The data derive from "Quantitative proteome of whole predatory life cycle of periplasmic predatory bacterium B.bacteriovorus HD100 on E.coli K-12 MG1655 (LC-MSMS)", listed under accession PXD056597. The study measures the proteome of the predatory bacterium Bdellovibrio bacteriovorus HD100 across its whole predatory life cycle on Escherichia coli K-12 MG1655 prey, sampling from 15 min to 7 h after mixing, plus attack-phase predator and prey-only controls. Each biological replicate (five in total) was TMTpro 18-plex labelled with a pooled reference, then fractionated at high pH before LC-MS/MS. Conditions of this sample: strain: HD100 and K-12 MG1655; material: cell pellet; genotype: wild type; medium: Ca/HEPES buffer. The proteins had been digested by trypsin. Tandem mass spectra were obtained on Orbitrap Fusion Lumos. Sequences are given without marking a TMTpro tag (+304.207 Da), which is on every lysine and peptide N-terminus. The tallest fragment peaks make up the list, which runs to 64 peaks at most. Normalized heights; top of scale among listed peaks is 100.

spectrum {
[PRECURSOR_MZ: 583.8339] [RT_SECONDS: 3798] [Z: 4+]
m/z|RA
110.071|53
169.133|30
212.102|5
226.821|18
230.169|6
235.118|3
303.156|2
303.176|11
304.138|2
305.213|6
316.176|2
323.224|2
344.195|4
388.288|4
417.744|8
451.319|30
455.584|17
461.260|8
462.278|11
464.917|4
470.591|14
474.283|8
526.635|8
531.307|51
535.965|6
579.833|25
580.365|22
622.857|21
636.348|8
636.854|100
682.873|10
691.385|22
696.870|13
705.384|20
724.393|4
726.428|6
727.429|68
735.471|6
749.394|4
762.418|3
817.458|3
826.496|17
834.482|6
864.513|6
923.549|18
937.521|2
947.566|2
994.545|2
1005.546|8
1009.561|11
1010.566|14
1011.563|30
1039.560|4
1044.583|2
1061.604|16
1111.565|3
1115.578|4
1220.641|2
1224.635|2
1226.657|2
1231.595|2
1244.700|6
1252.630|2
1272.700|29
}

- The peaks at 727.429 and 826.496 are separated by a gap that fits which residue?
  For a gap of 99.067, the match is valine (V), with residue mass 99.068.

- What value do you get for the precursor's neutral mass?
  A neutral mass of 2331.306 Da follows from (m/z − 1.00728) × 4.

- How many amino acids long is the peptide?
  Peptide length = 14 residues.

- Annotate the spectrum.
  451.319	y1
580.365	y2
727.429	y3
826.496	y4
923.549	y5
462.278	y5²⁺
834.482	b4
417.744	b4²⁺
947.566	b5
474.283	b5²⁺
1061.604	b6
531.307	b6²⁺
579.833	b7²⁺
1272.700	b8
636.854	b8²⁺
705.384	b9²⁺
470.591	b9³⁺
535.965	b11³⁺
817.458	b4-NH3
1044.583	b6-NH3
696.870	b9-NH3²⁺
1244.700	a8
212.102	int NP
235.118	int HP
344.195	int PVF
110.071	immonium H
305.213	cleaved tag

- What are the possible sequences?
  * RIMEINPNHPVFEK (0.99)

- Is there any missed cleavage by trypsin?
  missed=1; after R1.

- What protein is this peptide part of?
  Chaperone protein HtpG (htpG, P61184), residues 561 to 574.

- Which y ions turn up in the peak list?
  y1, y2, y3, y4 and y5.

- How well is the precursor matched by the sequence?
  The expected m/z is 583.8327, making the error +2.0 ppm.